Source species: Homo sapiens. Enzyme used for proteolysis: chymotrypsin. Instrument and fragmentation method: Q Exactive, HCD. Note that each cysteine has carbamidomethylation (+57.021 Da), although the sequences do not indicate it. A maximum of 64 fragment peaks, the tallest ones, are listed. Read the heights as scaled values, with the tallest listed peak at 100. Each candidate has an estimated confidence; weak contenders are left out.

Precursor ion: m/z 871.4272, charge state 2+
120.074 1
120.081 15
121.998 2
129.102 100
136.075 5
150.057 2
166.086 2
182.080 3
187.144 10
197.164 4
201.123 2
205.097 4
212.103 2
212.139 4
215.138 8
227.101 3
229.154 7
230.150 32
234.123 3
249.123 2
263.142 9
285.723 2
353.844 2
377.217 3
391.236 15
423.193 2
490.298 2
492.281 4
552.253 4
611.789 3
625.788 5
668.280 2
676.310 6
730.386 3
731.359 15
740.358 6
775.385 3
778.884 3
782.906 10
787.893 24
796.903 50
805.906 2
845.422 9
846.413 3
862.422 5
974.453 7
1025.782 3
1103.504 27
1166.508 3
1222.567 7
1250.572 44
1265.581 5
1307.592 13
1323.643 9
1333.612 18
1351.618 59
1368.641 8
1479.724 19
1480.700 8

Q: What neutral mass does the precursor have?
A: The neutral mass is 1740.840 Da, from (m/z − 1.00728) × 2.

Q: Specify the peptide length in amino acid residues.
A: 14 residues long.

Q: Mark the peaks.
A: y1 +M (150.057), y2 +I (263.142), y3 +K (391.236), y4 +T (492.281), b2 +TL (215.138), b6 (730.386), b7 +D (845.422), b8 +E (974.453), b9 +E (1103.504), b9(2+) (552.253), b10 +F (1250.572), b10(2+) (625.788), b11 +T (1351.618), b11(2+) (676.310), b12 +K (1479.724), b12(2+) (740.358), b13(2+) +I (796.903), b11-H2O (1333.612), b12-H2O(2+) (731.359), b13-H2O(2+) (787.893), a2 (187.144), a10 (1222.567), parent-H2O(2+) (862.422), int. TK-H2O (212.139), int. TK (230.150), int. FT (249.123), int. FTK (377.217), int. FTKI (490.298), F immonium (120.081)

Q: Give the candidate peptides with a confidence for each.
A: TLVERMDEEFTKIM [99%]

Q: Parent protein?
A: Eukaryotic translation initiation factor 3 subunit C-like protein (EIF3CL, B5ME19), residues 447 to 460 (other genes whose proteins hold it: 1).

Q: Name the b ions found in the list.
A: b2, b6, b7, b8, b9, b10, b11, b12 and b13.

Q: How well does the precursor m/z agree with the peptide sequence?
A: Calc. m/z 871.4286, error -1.6 ppm.

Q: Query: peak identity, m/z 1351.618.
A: The peak at m/z 1351.618 is b11: the first 11 residues (TLVERMDEEFT), charge 1+.